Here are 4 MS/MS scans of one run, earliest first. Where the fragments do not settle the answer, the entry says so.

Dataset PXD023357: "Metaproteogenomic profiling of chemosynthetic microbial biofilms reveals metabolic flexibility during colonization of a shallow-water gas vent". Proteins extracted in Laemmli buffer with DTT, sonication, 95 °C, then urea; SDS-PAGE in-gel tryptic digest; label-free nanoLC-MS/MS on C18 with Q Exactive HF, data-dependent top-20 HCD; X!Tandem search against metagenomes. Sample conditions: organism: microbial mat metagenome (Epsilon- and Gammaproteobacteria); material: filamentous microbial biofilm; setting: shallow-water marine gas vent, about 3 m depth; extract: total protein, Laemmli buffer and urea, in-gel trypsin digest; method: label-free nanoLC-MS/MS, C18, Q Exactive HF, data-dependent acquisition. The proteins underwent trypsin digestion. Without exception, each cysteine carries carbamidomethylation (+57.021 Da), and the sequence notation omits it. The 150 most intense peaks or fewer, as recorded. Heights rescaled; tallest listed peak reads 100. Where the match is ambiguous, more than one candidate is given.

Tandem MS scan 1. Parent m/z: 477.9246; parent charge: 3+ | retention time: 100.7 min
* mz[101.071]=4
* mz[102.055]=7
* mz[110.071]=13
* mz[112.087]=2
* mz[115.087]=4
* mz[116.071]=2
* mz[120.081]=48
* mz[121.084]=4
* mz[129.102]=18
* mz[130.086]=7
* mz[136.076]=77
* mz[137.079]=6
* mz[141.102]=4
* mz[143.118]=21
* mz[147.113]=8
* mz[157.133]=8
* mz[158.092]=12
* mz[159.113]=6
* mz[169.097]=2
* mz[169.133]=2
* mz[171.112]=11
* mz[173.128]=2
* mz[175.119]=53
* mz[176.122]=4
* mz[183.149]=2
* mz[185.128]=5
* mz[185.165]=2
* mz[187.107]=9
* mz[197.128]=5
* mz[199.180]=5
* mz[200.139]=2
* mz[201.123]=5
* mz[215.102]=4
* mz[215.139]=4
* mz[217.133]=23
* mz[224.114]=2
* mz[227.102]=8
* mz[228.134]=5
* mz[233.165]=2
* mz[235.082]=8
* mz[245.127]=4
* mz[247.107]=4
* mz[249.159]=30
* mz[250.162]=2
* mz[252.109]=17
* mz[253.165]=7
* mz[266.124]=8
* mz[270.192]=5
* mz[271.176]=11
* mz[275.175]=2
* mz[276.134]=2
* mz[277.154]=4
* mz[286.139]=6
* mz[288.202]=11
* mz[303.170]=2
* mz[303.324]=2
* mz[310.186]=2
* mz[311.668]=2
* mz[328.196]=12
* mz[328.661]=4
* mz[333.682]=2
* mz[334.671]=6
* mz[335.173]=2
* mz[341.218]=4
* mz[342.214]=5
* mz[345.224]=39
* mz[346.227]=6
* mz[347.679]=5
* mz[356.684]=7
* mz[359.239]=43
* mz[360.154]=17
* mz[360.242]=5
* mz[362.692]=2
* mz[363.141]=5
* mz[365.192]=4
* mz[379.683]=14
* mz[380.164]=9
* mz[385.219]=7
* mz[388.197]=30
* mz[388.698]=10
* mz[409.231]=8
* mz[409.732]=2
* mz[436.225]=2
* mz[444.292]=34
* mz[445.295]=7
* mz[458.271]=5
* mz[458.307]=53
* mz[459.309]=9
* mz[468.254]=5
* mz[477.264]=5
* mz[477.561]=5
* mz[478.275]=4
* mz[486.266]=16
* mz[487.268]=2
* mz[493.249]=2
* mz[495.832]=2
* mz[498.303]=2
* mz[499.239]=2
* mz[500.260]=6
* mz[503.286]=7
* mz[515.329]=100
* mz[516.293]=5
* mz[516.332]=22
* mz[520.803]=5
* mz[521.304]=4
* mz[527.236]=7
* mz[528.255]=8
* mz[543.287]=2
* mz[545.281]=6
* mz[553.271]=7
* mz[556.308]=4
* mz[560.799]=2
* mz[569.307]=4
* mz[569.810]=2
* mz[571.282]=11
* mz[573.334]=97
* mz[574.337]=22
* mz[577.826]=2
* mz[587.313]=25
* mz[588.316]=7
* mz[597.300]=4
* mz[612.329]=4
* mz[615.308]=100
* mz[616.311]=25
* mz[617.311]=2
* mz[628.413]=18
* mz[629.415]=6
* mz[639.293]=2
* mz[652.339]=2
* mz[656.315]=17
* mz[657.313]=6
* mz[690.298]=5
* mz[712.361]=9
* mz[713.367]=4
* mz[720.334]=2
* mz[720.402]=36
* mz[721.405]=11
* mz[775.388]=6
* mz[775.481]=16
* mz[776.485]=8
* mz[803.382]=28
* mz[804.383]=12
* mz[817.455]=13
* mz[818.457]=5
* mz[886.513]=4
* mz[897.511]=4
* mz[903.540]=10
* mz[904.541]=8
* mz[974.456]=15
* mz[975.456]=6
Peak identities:
- 175.119: y1
- 288.202: y2
- 359.239: y3
- 458.307: y4
- 573.334: y5
- 720.402: y6
- 817.455: y7
- 409.231: y7^2
- 388.197: y10^3
- 270.192: b2
- 385.219: b3
- 486.266: b4
- 615.308: b5
- 712.361: b6
- 356.684: b6^2
- 974.456: b8
- 158.092: y1-NH3
- 271.176: y2-NH3
- 342.214: y3-NH3
- 556.308: y5-NH3
- 253.165: b2-NH3
- 468.254: b4-H2O
- 597.300: b5-H2O
- 347.679: b6-H2O^2
- 528.255: b9-H2O^2
- 458.271: a4
- 587.313: a5
- 143.118: internal-VA-CO
- 157.133: internal-AL-CO
- 171.112: internal-VA
- 185.128: internal-AL
- 187.107: internal-DV-CO
- 215.102: internal-DV
- 217.133: internal-PF-CO
- 227.102: internal-EP
- 245.127: internal-PF
- 286.139: internal-DVA
- 360.154: internal-PFD
- 102.055: imm E
- 112.087: imm R-NH3
- 120.081: imm F
- 121.084: imm F 13C
- 176.122: y1 13C
- 360.242: y3 13C
- 409.732: y7^2 13C
- 459.309: y4 13C
- 487.268: b4 13C
- 574.337: y5 13C
- 588.316: a5 13C
- 616.311: b5 13C
- 617.311: b5 13C2
- 713.367: b6 13C
- 721.405: y6 13C
- 818.457: y7 13C
- 975.456: b8 13C
Peptide matches:
  VR(me)DTEPFDVALR	probable, 85%
  none of these	unlikely, 15%
Elemental formula: C63H102N18O20
Precursor mass error: +0.1 ppm
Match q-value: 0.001

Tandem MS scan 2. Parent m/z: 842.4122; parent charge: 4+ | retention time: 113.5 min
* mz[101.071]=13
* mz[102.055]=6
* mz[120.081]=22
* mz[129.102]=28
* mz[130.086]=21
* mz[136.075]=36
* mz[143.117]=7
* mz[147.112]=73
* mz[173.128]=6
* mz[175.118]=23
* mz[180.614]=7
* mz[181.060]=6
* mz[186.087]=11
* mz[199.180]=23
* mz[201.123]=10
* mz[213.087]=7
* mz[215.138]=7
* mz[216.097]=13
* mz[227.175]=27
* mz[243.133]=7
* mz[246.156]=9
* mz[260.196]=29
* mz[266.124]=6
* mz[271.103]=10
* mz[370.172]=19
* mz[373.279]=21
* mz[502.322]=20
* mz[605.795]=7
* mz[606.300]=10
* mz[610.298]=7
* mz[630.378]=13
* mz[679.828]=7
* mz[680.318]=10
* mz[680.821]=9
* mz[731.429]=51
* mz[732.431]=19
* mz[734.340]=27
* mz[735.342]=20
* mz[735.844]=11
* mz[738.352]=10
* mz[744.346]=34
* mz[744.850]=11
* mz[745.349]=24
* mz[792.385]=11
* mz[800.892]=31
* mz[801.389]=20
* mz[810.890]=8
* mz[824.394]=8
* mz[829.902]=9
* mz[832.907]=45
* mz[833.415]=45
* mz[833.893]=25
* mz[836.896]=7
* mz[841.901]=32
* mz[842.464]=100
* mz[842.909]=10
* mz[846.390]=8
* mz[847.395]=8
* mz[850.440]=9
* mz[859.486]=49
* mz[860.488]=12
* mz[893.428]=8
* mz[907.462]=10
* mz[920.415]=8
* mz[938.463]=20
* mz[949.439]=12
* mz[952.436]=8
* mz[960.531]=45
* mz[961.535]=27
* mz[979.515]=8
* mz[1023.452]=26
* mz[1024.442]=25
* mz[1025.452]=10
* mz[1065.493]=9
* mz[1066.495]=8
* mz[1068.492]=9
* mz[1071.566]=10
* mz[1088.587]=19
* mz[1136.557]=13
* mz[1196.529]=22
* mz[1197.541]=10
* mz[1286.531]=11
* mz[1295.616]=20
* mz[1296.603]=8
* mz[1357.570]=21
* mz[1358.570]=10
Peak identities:
- 147.112: y1
- 260.196: y2
- 373.279: y3
- 502.322: y4
- 630.378: y5
- 731.429: y6
- 859.486: y7
- 960.531: y8
- 1088.587: y9
- 850.440: b7
- 680.318: b11^2
- 744.346: b12^2
- 800.892: b13^2
- 893.428: b15^2
- 1065.493: b19^2
- 129.102: y1-H2O
- 130.086: y1-NH3
- 1071.566: y9-NH3
- 605.795: b10-H2O^2
- 792.385: b13-NH3^2
- 102.055: a1
- 841.901: precursor^4
- 186.087: internal-GQ
- 199.180: internal-LI-CO
- 215.138: internal-EL-CO
- 216.097: internal-SQ
- 227.175: internal-LI
- 243.133: internal-EL
- 266.124: internal-HQ
- 101.071: imm Q
- 136.075: imm Y
- 606.300: b10-H2O^2 13C
- 680.821: b11^2 13C
- 732.431: y6 13C
- 744.850: b12^2 13C
- 745.349: b12^2 13C2
- 801.389: b13^2 13C
- 860.488: y7 13C
- 961.535: y8 13C
Peptide matches:
  EDKVHQIYSQMQLGQAQ(deam)SGM(ox)QTQTQELIK at M+2	likely, 65%
  EDKVHQIYSQMQLGQ(deam)AQSGM(ox)QTQTQELIK at M+2	unlikely, 10%
  EDKVHQIYSQMQLGQAQSGM(ox)QTQTQELIK at M+3	unlikely, 5%
  EDKVHQIYSQMQLGQAQSGM(ox)QTQTQELLK at M+3	unlikely, 5%

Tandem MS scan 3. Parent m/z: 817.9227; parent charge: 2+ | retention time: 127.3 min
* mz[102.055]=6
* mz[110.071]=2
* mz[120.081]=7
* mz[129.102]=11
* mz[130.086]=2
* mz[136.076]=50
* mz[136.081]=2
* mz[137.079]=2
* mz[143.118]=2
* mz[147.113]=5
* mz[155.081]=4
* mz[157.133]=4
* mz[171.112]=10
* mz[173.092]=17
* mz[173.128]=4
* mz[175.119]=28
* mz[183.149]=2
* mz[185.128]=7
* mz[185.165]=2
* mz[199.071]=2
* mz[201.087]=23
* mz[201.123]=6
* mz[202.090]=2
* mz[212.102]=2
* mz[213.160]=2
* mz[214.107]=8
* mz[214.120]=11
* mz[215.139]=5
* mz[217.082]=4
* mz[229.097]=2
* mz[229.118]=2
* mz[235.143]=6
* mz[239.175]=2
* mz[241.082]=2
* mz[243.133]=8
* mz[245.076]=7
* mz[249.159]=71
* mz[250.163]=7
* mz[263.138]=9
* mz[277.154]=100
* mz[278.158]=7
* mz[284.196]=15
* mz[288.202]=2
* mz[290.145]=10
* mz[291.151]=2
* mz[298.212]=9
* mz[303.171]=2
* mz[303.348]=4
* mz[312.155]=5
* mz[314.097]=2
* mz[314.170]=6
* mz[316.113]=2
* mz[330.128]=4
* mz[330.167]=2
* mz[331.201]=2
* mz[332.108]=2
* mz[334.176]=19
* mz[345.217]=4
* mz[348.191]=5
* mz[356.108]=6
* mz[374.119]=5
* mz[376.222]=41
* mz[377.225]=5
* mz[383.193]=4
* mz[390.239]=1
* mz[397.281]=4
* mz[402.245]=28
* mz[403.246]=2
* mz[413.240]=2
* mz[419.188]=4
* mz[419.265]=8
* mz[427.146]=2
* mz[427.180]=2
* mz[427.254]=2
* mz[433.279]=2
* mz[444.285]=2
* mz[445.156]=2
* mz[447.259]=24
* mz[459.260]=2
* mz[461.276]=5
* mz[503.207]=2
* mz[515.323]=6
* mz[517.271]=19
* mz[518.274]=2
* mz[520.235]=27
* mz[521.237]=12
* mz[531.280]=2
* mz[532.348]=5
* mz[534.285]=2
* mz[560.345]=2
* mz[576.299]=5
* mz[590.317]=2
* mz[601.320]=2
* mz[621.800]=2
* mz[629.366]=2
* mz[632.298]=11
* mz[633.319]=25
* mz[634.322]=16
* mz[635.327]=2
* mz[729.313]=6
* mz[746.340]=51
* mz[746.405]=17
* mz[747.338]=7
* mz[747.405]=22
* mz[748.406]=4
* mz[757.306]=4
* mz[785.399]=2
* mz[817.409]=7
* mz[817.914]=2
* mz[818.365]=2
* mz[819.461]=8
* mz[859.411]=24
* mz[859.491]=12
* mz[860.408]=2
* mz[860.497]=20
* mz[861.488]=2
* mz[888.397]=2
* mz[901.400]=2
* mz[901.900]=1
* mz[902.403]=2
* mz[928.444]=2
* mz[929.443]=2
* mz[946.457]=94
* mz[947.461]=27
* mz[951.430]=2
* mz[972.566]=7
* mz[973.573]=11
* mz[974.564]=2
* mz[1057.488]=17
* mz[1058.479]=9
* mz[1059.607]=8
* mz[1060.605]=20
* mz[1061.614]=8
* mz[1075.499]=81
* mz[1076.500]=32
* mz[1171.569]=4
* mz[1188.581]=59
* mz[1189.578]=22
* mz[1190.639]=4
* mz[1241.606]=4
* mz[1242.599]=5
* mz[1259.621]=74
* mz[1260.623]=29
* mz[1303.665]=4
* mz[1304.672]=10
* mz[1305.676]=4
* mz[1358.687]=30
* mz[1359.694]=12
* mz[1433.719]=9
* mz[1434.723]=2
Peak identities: none
Peptide matches: unidentified

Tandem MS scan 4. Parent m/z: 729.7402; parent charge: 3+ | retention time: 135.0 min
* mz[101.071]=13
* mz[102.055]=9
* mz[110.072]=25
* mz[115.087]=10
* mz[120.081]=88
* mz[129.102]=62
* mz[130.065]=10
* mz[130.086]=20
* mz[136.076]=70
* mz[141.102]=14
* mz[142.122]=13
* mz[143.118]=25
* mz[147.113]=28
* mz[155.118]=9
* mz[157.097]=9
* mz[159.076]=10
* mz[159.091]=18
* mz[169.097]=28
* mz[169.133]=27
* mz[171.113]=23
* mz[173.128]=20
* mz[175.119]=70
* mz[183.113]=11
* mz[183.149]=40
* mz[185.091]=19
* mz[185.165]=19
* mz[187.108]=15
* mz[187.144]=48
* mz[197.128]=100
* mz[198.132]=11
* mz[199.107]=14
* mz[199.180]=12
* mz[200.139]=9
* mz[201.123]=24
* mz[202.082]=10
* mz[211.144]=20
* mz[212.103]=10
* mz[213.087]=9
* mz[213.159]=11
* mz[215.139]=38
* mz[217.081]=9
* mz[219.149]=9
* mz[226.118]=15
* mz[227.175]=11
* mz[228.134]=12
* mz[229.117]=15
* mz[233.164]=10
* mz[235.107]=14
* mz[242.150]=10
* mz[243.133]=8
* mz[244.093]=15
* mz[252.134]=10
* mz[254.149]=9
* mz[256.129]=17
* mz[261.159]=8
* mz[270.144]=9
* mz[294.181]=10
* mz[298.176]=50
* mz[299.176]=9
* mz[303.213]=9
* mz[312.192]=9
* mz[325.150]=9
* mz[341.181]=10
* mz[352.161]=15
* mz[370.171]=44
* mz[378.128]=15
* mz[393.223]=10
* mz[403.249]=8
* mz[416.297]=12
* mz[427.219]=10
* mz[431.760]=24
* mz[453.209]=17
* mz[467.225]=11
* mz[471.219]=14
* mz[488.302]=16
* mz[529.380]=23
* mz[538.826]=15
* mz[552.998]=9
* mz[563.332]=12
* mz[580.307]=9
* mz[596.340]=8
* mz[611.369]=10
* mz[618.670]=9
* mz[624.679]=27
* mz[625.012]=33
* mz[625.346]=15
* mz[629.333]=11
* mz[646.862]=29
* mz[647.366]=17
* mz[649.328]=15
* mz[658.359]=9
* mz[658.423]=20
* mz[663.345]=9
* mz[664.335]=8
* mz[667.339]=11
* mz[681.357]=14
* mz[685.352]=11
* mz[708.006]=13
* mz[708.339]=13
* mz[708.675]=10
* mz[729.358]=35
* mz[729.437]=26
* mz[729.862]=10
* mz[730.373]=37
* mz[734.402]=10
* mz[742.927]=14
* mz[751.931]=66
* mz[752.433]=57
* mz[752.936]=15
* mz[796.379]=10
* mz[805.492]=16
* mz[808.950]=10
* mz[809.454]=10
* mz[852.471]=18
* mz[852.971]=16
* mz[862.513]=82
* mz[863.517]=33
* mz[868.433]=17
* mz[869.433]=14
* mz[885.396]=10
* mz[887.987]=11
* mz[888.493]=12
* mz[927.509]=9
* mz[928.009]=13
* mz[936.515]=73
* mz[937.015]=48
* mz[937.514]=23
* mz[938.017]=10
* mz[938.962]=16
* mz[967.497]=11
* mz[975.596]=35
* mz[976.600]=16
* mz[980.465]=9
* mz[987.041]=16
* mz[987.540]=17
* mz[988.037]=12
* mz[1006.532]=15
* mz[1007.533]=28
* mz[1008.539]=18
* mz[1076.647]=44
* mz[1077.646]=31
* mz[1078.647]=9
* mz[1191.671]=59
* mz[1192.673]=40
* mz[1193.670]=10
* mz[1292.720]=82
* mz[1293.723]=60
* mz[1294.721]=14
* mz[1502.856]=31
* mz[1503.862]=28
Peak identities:
- 175.119: y1
- 303.213: y2
- 416.297: y3
- 529.380: y4
- 658.423: y5
- 805.492: y6
- 403.249: y6^2
- 862.513: y7
- 431.760: y7^2
- 975.596: y8
- 488.302: y8^2
- 1076.647: y9
- 538.826: y9^2
- 1191.671: y10
- 596.340: y10^2
- 1292.720: y11
- 646.862: y11^2
- 1502.856: y13
- 751.931: y13^2
- 808.950: y14^2
- 852.471: y15^2
- 887.987: y16^2
- 936.515: y17^2
- 624.679: y17^3
- 987.041: y18^2
- 658.359: y18^3
- 215.139: b2
- 685.352: b7
- 200.139: y3-NH3^2
- 742.927: y13-H2O^2
- 927.509: y17-H2O^2
- 928.009: y17-NH3^2
- 197.128: b2-H2O
- 298.176: b3-H2O
- 667.339: b7-H2O
- 187.144: a2
- 141.102: internal-PA-CO
- 143.118: internal-IG-CO
- 159.076: internal-AS
- 169.097: internal-PA
- 171.113: internal-IG
- 183.149: internal-PI-CO
- 199.107: internal-TP
- 199.180: internal-IL-CO
- 202.082: internal-SN
- 211.144: internal-PI
- 212.103: internal-NP
- 217.081: internal-TN(deam)
- 227.175: internal-IL
- 243.133: internal-EI
- 252.134: internal-TPA-H2O
- 256.129: internal-PAS
- 270.144: internal-TPA
- 294.181: internal-PIT-H2O
- 312.192: internal-PIT
- 370.171: internal-PASN
- 427.219: internal-PITN(deam)
- 467.225: internal-PASNP
- 580.307: internal-PASNPI
- 102.055: imm E
- 120.081: imm F
- 198.132: b2-H2O 13C
- 299.176: b3-H2O 13C
- 625.012: y17^3 13C
- 625.346: y17^3 13C2
- 647.366: y11^2 13C
- 752.433: y13^2 13C
- 752.936: y13^2 13C2
- 809.454: y14^2 13C
- 852.971: y15^2 13C
- 863.517: y7 13C
- 888.493: y16^2 13C
- 937.015: y17^2 13C
- 937.514: y17^2 13C2
- 938.017: y17^2 13C3
- 976.600: y8 13C
- 987.540: y18^2 13C
- 988.037: y18^2 13C2
- 1077.646: y9 13C
- 1078.647: y9 13C2
- 1192.673: y10 13C
- 1193.670: y10 13C2
- 1293.723: y11 13C
- 1294.721: y11 13C2
- 1503.862: y13 13C
Peptide matches:
  ITTPASNPITN(deam)TIGFEILKR	confident, 99%
Elemental formula: C98H163N25O31
Precursor mass error: +1.9 ppm
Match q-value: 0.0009